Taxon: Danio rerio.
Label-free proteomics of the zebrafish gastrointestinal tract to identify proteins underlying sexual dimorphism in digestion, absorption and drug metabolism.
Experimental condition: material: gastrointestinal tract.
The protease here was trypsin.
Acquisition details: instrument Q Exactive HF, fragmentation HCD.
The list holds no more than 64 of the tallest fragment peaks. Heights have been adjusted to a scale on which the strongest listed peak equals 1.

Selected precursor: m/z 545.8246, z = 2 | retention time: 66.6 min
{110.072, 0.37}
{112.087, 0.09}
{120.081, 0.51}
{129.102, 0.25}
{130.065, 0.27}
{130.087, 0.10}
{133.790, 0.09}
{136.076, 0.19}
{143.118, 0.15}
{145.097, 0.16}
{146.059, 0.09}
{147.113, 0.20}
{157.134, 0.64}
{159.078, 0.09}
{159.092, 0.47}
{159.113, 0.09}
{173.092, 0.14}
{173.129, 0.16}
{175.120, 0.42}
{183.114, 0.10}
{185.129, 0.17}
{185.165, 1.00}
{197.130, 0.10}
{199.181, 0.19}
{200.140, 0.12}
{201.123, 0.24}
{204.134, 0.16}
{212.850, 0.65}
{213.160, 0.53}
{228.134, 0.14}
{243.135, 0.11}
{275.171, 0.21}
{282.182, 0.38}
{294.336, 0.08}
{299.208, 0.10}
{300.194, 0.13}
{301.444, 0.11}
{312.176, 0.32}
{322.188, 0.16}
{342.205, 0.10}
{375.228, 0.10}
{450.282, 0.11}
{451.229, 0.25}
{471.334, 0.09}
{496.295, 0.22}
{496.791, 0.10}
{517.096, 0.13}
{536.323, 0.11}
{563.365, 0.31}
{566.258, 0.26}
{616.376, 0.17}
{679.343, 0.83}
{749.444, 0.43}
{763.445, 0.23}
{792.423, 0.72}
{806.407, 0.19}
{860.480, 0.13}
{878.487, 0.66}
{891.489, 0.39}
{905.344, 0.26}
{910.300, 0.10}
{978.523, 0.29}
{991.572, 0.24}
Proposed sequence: VLEWIFKR
Match confidence: 0.99
PTMs: none
Formula: C54H83N13O11
Calculated monoisotopic mass: 1089.6335 Da
Mass error: +1.1 ppm
Share of listed intensity explained: 36%
Stretches of unproven order: F6-K7
Labelled peaks: 175.120 is y1, 450.282 is y3, 563.365 is y4, 282.182 is y4++, 749.444 is y5, 375.228 is y5++, 878.487 is y6, 991.572 is y7, 496.295 is y7++, 213.160 is b2, 342.205 is b3, 860.480 is y6-H2O, 185.165 is a2, 112.087 is imm R-NH3, 120.081 is imm F, 159.092 is imm W
Likely co-fragmented peptide: LSVIIDEFR [z=2] - 201.123 is b2, 300.194 is b3, 322.188 is y2, 451.229 is y3, 566.258 is y4, 679.343 is y5, 792.423 is y6, 891.489 is y7, 978.523 is y8